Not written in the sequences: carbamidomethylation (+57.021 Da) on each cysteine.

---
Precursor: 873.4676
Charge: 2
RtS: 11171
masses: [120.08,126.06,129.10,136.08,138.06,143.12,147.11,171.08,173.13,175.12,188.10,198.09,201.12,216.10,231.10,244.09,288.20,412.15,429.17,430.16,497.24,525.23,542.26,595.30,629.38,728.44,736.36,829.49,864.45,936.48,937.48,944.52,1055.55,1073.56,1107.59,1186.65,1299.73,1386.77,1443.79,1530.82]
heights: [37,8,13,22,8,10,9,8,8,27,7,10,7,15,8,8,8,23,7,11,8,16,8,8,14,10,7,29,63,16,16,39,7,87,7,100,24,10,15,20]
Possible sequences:
- QSSGSIIEDTVNNLIR [99%]
Modified residues: none
Formula: C72H124N22O28
Monoisotopic mass: 1744.8955 Da
Bonds covered: 12 of 15
Order not fixed by the main ion series: Q1-S2, N12-L14
Annotated peaks:
m/z 173.13: int SI-CO
m/z 175.12: y1
m/z 188.10: a2
m/z 198.09: b2-H2O
m/z 201.12: int SI
m/z 216.10: b2
m/z 288.20: y2
m/z 429.17: b5-H2O
m/z 430.16: b5-NH3
m/z 542.26: b6-H2O
m/z 629.38: y5
m/z 728.44: y6
m/z 829.49: y7
m/z 864.45: parent-H2O²⁺
m/z 944.52: y8
m/z 1055.55: y9-H2O
m/z 1073.56: y9
m/z 1186.65: y10
m/z 1299.73: y11
m/z 1386.77: y12
m/z 1443.79: y13
m/z 1530.82: y14

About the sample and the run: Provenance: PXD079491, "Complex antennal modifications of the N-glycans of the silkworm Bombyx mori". The sample derives from Bombyx mori. Silkworm proteins, HILIC-enriched and trypsin-digested in solution (or gel bands in-gel digested), run on an Ultimate 3000 nano-HPLC with PepMap precolumn and a Q Exactive HF by LC-MS/MS. The sample: extract: HILIC glycopeptide enrichment, trypsin in-solution digest. Peptides were generated by digestion with trypsin. Mass spectrometer: Q Exactive HF. Fragmentation method: HCD.